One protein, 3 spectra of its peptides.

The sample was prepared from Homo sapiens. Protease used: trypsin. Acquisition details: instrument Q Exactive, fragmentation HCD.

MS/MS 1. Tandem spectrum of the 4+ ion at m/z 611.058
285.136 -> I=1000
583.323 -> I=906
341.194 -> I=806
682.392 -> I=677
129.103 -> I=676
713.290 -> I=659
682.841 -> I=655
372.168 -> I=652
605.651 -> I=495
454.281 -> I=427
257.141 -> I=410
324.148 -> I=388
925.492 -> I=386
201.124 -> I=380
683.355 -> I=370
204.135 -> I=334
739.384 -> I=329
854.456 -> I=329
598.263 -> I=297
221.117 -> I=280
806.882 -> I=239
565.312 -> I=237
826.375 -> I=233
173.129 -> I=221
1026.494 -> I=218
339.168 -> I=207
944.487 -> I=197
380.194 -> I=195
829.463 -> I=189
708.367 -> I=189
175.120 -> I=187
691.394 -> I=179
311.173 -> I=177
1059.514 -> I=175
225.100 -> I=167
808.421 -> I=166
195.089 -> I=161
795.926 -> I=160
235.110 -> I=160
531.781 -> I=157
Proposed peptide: HFSPEDLTVKVQ(deam)DDFVEIHGK
Certainty: probable
Peaks accounted for:
129.103 y(1)-H2O
173.129 TV-CO internal
195.089 HG internal
201.124 TV internal
204.135 y(2)
235.110 FS internal
257.141 a(2)
285.136 b(2)
341.194 y(3)
372.168 b(3)
380.194 EIH internal
454.281 y(4)
565.312 y(5)-H2O
583.323 y(5)
598.263 b(5)
682.392 y(6)
708.367 y(12)++
713.290 b(6)
806.882 b(14)++
808.421 y(14)++
826.375 b(7)
829.463 y(7)
944.487 y(8)
1026.494 b(9)
1059.514 y(9)

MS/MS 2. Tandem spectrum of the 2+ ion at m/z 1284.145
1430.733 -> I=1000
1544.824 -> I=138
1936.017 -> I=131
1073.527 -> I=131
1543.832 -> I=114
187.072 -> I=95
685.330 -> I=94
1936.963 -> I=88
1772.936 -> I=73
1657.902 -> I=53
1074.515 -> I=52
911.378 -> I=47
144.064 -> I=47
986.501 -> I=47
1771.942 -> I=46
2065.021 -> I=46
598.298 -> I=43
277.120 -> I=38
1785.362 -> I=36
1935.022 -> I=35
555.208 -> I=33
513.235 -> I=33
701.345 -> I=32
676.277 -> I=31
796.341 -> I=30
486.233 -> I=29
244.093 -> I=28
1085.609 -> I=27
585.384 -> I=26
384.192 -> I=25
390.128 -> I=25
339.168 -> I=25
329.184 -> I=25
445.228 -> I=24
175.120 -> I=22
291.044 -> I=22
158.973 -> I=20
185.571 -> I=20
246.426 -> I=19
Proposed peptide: GEGLFEYDLLPFLSSTISPYYR
Certainty: confident
Peaks accounted for:
175.120 y(1)
187.072 b(2)
244.093 b(3)
277.120 FE internal
339.168 b(4)-H2O
486.233 b(5)-H2O
555.208 FEYD internal
598.298 y(4)
685.330 y(5)
796.341 b(7)
911.378 b(8)
986.501 y(8)
1073.527 y(9)
1430.733 y(12)
1543.832 y(13)
1544.824 y(13) 13C
1771.942 y(15)
1772.936 y(15) 13C

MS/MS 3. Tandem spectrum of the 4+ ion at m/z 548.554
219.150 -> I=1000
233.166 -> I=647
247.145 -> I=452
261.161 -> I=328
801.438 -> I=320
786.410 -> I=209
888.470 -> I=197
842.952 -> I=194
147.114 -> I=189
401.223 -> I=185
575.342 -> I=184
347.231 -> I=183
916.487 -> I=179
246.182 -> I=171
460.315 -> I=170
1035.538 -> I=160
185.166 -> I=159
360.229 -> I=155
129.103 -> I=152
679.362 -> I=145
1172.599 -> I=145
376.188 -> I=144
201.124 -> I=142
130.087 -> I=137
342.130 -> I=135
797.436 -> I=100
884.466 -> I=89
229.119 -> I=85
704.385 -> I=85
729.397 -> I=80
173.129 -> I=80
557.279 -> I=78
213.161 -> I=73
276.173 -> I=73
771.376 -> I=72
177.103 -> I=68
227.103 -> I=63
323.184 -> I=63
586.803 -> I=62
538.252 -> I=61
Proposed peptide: FVIFLDVK(cam)HFSPEDLTVK
Certainty: probable
Peaks accounted for:
129.103 y(1)-H2O
130.087 y(1)-NH3
147.114 y(1)
173.129 TV-CO internal
185.166 VI-CO internal
201.124 TV internal
213.161 VI internal
219.150 a(2)
227.103 PE internal
229.119 LD internal
233.166 IF-CO internal
246.182 y(2)
247.145 b(2)
261.161 IF internal
323.184 K(cam)H internal
342.130 PED internal
347.231 y(3)
360.229 b(3)
376.188 FLD internal
401.223 y(7)++
460.315 y(4)
575.342 y(5)
586.803 y(10)++
679.362 y(11)++
704.385 y(6)
786.410 y(13)++
801.438 y(7)
842.952 y(14)++
888.470 y(8)
916.487 y(15)++
1035.538 y(9)
1172.599 y(10)

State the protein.
Alpha-crystallin A chain (CRYAA, P02489).

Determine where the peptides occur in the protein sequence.
GEGLFEYDLLPFLSSTISPYYR (28-49), FVIFLDVKHFSPEDLTVK (71-88), HFSPEDLTVKVQDDFVEIHGK (79-99).

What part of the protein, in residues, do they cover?
51 of its 173 residues (29%).